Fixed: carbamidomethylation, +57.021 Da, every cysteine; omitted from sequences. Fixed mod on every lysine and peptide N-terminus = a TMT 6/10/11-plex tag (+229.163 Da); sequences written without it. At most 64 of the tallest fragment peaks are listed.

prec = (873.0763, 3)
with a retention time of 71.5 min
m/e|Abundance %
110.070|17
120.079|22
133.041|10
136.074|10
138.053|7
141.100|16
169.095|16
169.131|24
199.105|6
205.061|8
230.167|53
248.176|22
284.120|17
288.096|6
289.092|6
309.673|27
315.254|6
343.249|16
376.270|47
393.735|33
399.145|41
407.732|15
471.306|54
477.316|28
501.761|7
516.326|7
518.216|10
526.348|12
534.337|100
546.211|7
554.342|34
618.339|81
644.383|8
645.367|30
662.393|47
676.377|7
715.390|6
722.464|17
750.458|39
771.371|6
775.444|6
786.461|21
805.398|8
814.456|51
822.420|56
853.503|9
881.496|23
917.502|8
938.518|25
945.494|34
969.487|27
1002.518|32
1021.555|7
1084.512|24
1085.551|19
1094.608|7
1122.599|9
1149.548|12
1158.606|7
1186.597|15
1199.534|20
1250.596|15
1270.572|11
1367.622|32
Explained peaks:
534.337  y3
618.339  b3
822.420  y5
471.306  b2
230.167  tag ion
814.456  b5
662.393  y4
376.270  y1
399.145  internal PADD
750.458  b5-CH4SO
554.342  b3-CH4SO
945.494  b6
1002.518  b7
1367.622  y10
645.367  y4-NH3
477.316  y2
969.487  y6
938.518  b7-CH4SO
1084.512  y7
881.496  b6-CH4SO
120.079  immonium F
786.461  a5
1199.534  y8
1085.551  b8-CH4SO
284.120  internal PAD
141.100  internal PA-CO
343.249  b1
169.095  internal PA
1250.596  b9
1186.597  b9-CH4SO
1149.548  b8
1270.572  y9
133.041  immonium C(cam)
205.061  internal GM(ox)
644.383  y4-H2O
917.502  a6
805.398  y5-NH3
546.211  internal PADDF
516.326  y3-H2O
289.092  internal CQ
715.390  b4
315.254  a1
199.105  internal TP
Top candidate: LQM(ox)PVMGM(ox)TPADDFCQGTK, probability 99%
Monoisotopic mass: 2616.2462 Da
Mass error: -14.9 ppm
Share of listed intensity explained: 81%
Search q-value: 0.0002
Taxon: Mus musculus

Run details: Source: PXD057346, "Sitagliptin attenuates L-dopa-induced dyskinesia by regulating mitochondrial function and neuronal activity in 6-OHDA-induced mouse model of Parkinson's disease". Organism: Mus musculus. Enzyme: trypsin. Fragmentation by HCD; spectra measured on Orbitrap Exploris 240.